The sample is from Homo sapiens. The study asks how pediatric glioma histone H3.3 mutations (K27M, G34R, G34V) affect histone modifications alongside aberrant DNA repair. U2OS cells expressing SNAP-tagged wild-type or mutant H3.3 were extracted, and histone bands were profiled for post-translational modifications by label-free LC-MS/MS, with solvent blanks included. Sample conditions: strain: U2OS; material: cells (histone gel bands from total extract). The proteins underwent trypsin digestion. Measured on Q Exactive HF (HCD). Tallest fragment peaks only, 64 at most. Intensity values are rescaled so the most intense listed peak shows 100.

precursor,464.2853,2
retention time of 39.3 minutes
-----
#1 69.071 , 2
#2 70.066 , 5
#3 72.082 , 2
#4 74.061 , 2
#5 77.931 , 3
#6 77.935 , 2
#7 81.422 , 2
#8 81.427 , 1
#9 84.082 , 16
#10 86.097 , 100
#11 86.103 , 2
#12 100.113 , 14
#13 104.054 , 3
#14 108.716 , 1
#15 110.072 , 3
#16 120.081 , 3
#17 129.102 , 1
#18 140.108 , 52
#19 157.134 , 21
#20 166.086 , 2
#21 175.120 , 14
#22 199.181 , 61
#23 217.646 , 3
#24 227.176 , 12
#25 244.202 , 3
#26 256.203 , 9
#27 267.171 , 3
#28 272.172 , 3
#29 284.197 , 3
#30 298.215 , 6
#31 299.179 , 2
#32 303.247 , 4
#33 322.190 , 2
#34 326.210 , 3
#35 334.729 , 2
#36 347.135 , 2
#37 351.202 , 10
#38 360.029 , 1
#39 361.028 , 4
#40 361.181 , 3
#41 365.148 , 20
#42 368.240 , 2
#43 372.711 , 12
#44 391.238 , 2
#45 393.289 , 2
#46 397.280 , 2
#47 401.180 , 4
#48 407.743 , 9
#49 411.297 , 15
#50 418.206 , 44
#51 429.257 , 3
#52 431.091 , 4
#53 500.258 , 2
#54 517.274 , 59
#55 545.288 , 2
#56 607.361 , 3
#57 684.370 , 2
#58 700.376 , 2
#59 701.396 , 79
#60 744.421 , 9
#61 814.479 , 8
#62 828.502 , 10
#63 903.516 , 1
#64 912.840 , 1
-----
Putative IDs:
* IIK[+56.0262]VGGER [0.90]
Precursor error: +1.2 ppm
Cleavages seen: 6 of 7
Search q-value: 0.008
Taxon: Homo sapiens
Residues whose order the peaks leave open: G6-E7
Interpreted peaks: 86.097 is imm L/I, 701.396 is y6, 199.181 is a2, 517.274 is y5, 418.206 is y4, 411.297 is b3, 175.120 is y1, 227.176 is b2, 351.202 is y6++, 407.743 is y7++, 814.479 is y7, 298.215 is internal IK[+56.0262], 401.180 is y4-NH3, 284.197 is b5++, 361.181 is y3, 684.370 is y6-NH3, 72.082 is imm V, 393.289 is b3-H2O, 397.280 is internal IK[+56.0262]V